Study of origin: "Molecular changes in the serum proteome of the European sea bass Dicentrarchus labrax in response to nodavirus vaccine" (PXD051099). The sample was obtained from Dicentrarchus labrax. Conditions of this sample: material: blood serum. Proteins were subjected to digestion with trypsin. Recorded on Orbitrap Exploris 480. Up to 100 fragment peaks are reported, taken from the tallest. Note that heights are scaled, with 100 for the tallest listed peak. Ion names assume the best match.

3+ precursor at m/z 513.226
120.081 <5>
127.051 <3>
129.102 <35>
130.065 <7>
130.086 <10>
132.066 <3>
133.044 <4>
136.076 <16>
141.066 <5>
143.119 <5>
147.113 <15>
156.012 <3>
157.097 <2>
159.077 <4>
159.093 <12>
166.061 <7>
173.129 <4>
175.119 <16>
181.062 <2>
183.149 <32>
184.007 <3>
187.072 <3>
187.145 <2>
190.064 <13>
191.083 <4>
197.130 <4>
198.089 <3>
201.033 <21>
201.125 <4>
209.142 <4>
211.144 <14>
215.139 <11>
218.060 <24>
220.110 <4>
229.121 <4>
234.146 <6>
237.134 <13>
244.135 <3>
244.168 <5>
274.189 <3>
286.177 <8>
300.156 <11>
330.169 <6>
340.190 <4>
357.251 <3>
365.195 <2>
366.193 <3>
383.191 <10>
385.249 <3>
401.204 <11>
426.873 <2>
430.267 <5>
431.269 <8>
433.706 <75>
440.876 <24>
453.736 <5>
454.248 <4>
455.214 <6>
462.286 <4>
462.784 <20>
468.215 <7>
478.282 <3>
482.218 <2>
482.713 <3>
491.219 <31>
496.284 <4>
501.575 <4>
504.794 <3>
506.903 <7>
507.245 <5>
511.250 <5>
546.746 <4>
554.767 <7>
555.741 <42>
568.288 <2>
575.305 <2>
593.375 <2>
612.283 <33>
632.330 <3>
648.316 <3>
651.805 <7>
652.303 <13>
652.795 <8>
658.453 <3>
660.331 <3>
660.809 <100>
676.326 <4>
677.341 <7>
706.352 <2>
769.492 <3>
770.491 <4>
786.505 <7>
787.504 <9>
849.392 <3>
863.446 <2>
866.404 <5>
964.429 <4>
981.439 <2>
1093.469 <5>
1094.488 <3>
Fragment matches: 175.119 y1 +R; 866.404 y7; 433.706 y7++; 981.439 y8 +D; 491.219 y8++; 555.741 y9++ +E; 612.283 y10++ +L; 660.809 y11++ +P; 440.876 y11+++; 218.060 b2 +GC[Carbamidomethyl]; 575.305 y4-NH3; 632.330 y5-NH3; 482.218 y8-H2O++; 651.805 y11-H2O++; 190.064 a2; 183.149 internal PL-CO; 211.144 internal PL; 455.214 internal PLED; 120.081 imm. F; 133.044 imm. C(cam)
Proposed peptide: GC[Carbamidomethyl]PLEDGC[Carbamidomethyl]GNRFR
Estimated probability: 0.99
Mods: carbamidomethylation on C2 and carbamidomethylation on C8 | Monoisotopic mass: 1536.6562 Da | Backbone bonds with an ion: 6 of 12 | Protein: Complement component C7 (c7a, A0A8C4FDD5) | Protein positions: 149-161 | Organism: Dicentrarchus labrax | Neutral mass: 1536.656 Da | Order taken from the database: G1-C2, G7-F12